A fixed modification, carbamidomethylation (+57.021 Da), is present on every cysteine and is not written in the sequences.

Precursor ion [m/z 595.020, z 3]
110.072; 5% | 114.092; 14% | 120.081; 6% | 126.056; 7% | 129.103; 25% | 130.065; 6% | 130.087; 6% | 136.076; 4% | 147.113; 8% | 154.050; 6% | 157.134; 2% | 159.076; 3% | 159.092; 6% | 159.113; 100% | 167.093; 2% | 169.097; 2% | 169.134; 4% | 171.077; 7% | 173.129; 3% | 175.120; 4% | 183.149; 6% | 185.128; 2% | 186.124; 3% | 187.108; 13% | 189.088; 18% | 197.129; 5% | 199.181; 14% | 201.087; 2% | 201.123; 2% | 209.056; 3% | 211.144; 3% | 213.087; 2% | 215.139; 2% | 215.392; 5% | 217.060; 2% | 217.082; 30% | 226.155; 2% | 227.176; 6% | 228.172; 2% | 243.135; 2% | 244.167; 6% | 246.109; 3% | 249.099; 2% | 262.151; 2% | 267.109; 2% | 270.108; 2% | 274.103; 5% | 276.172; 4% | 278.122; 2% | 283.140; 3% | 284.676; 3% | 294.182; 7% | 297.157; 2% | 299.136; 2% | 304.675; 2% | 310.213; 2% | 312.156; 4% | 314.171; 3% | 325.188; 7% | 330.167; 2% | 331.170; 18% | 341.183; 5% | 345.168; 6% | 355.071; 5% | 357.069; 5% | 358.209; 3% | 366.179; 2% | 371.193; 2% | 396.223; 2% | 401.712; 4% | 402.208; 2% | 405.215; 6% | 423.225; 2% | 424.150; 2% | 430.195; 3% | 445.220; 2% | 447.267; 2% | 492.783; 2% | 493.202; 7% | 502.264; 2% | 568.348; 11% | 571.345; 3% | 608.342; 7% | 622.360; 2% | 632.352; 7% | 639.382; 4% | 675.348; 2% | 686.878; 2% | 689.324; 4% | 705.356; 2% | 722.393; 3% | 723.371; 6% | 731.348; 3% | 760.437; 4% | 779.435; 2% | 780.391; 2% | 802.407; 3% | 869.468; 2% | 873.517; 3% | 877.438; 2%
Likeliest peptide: ILLAELEQLKGQGKSR (good)
Calculated monoisotopic mass: 1782.0363 Da; Share of listed intensity explained: 9%; Cleavages seen: 10 of 15; Taxon: Homo sapiens
Annotation: 175.120 is y1 | 199.181 is a2 | 227.176 is b2 | 262.151 is y2 | 447.267 is y4 | 492.783 is y9-NH3++ | 622.360 is y11++ | 632.352 is y6 | 686.878 is y12++ | 722.393 is y13++ | 760.437 is y7 | 873.517 is y8

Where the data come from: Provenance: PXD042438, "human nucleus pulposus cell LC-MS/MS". This one is from Homo sapiens. Sample conditions: material: nucleus pulposus cells; extract: co-immunoprecipitate, SDS-PAGE in-gel digest. The proteins underwent trypsin digestion. Run on Q Exactive, fragmented with HCD.